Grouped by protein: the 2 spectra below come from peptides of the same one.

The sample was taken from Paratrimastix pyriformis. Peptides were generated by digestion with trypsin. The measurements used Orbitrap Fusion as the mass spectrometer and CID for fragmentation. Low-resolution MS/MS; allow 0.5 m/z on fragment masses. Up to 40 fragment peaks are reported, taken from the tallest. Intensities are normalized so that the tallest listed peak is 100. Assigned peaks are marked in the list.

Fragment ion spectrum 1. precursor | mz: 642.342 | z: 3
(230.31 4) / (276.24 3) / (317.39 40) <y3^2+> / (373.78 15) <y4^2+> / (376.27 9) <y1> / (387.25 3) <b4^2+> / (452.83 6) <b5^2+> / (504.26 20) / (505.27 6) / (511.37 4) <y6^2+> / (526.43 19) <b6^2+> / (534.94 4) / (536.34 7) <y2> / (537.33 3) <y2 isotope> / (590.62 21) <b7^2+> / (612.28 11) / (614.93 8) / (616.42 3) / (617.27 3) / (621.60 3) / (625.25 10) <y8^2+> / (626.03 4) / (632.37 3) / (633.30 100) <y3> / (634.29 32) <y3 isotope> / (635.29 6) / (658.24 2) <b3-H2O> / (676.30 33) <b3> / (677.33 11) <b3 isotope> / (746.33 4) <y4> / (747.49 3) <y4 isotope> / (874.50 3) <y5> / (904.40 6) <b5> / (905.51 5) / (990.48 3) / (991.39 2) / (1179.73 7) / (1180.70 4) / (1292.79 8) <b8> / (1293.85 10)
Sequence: [+42.0106]-M[+15.9949]EK[+229.1629]PMFQLPC[+57.0215]K[+229.1629] [0.99]

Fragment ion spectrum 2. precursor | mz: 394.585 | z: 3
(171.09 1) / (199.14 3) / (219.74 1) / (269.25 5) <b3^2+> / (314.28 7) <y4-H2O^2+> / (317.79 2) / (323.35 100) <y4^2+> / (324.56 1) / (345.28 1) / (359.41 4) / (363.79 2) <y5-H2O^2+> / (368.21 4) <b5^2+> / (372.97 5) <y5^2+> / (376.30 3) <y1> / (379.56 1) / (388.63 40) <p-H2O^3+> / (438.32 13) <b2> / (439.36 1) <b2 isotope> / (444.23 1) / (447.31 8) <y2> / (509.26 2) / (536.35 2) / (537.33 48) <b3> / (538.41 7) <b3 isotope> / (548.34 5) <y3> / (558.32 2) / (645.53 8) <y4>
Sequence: [+229.1629]-AHVPTAK[+229.1629] [0.99]

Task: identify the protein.
RING-type domain-containing protein (PAPYR_6404, A0ABQ8UFE7).

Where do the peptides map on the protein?
MEKPMFQLPCK (1-11), AHVPTAK (237-243).

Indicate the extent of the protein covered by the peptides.
Sequence coverage: 18/848 residues, 2%.